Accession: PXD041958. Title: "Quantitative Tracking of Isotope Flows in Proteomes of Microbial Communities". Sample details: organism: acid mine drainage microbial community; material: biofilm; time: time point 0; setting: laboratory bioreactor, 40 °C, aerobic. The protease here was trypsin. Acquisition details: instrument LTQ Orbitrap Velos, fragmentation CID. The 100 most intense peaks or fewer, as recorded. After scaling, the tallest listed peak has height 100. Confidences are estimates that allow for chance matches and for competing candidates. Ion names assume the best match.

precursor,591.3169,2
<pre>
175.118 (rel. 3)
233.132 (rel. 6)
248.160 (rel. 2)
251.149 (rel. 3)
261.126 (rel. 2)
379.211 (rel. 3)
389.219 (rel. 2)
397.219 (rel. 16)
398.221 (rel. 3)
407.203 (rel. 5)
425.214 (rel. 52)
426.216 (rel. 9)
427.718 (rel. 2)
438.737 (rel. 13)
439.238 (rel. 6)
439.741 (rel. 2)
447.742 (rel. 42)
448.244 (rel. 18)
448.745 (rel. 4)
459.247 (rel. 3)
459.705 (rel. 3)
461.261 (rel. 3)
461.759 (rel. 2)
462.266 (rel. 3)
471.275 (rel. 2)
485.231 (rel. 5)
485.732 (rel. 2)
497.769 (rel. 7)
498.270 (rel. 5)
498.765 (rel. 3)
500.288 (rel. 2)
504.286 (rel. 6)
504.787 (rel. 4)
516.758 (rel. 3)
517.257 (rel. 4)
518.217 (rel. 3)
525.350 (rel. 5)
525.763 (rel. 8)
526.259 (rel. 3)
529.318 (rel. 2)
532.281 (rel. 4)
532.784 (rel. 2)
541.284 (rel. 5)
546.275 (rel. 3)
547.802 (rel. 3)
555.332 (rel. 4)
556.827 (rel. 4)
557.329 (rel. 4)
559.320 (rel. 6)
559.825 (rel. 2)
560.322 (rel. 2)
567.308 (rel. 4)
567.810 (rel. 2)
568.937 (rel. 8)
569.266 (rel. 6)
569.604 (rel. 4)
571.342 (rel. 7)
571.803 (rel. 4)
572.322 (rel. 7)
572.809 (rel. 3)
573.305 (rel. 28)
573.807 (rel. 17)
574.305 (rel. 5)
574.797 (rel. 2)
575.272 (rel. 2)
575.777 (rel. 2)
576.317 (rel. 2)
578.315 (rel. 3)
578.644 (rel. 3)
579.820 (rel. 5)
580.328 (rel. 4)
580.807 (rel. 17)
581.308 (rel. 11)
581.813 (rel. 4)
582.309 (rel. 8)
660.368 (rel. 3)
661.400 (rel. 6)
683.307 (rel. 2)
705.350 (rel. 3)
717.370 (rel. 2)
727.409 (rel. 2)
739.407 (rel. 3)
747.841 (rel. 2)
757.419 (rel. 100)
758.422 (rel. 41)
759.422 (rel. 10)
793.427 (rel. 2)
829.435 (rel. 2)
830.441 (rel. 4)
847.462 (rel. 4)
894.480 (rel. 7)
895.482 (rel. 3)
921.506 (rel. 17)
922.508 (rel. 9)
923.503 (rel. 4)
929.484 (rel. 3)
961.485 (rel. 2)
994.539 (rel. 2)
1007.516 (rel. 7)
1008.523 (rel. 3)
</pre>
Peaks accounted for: y1 175.118, int. IH 251.149, y7++ 379.211, y3 389.219, b8++ 397.219, b4-H2O 407.203, b4 425.214, b4 isotope 426.216, y8-H2O++ 438.737, y8-H2O++ isotope 439.238, y8-H2O++ 2nd isotope 439.741, y8++ 447.742, y8++ isotope 448.244, y8++ 2nd isotope 448.745, y9++ 504.286, y9++ isotope 504.787, y10++ 547.802, y5 559.320, y5 isotope 560.322, y6 660.368, y7-H2O 739.407, y7 757.419, y7 isotope 758.422, y7 2nd isotope 759.422, b8 793.427, y8 894.480, y8 isotope 895.482, b10 1007.516, b10 isotope 1008.523
Sequence: SSIHPTAVVDR
Probability correct: 0.99
Mods: none; Elemental formula: C50H84N16O17; Error: -0.7 ppm; Bond coverage: 8 of 10; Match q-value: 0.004; Specificity: one end was not made by the enzyme